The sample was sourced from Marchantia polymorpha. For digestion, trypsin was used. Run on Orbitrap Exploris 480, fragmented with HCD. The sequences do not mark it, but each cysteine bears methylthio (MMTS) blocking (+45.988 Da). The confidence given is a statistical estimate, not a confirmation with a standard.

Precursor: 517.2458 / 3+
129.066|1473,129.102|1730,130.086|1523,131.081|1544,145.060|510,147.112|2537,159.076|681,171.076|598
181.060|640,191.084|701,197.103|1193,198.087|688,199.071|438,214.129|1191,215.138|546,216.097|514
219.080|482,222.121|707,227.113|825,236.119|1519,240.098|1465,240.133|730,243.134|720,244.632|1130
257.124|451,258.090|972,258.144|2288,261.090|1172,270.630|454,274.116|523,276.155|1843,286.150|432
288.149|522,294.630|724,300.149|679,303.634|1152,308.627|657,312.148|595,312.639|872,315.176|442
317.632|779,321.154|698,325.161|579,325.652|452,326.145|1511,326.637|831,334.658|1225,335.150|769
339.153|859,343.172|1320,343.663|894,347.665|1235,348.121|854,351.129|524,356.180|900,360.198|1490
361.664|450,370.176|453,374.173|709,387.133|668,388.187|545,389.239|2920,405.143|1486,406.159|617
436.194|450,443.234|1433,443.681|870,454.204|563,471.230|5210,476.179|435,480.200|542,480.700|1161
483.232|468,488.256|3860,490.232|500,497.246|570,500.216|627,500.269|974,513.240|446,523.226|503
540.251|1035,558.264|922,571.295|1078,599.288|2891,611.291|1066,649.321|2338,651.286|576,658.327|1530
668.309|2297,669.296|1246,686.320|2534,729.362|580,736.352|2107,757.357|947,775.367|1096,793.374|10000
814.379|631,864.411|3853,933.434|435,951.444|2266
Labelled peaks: 129.066: int AG | 129.102: y1-H2O | 130.086: y1-NH3 | 131.081: int SA-CO | 145.060: int GS | 147.112: y1 | 159.076: int SA | 191.084: int SM-CO | 197.103: b2-NH3 | 198.087: int QS-H2O | 214.129: b2 | 215.138: int EL-CO | 216.097: int QS | 219.080: int SM | 227.113: b4-H2O++ | 236.119: b4++ | 243.134: int EL | 257.124: int QQ | 258.144: y2-H2O | 261.090: int ME | 276.155: y2 | 286.150: int RE | 300.149: b5++ | 315.176: a3 | 325.161: y5++ | 326.145: b3-NH3 | 334.658: b6-H2O++ | 335.150: b6-NH3++ | 343.172: b3 | 343.663: b6++ | 348.121: int SME | 370.176: b7-H2O++ | 374.173: int MEL | 388.187: y7-H2O++ | 389.239: y3 | 405.143: int GSME | 443.234: a4 | 454.204: b4-NH3 | 471.230: b4 | 500.269: y4-H2O | 540.251: y10++ | 571.295: a5 | 599.288: b5 | 649.321: y5 | 658.327: a6 | 668.309: b6-H2O | 669.296: b6-NH3 | 686.320: b6 | 729.362: a7 | 736.352: y6 | 757.357: b7 | 775.367: y7-H2O | 793.374: y7 | 814.379: b8 | 864.411: y8 | 933.434: y9-H2O | 951.444: y9
Candidates, best first:
* GREQQSAGSMELEK [confident]
Chemical formula: C61H104N20O25S; Intensity explained: 71%; Bonds covered: 11 of 13; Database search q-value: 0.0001; Protein match: RNA helicase (AXG93_1467s1250, A0A176WLM4); Protein positions: 2-15; Organism: Marchantia polymorpha; Observed mass: 1548.716 Da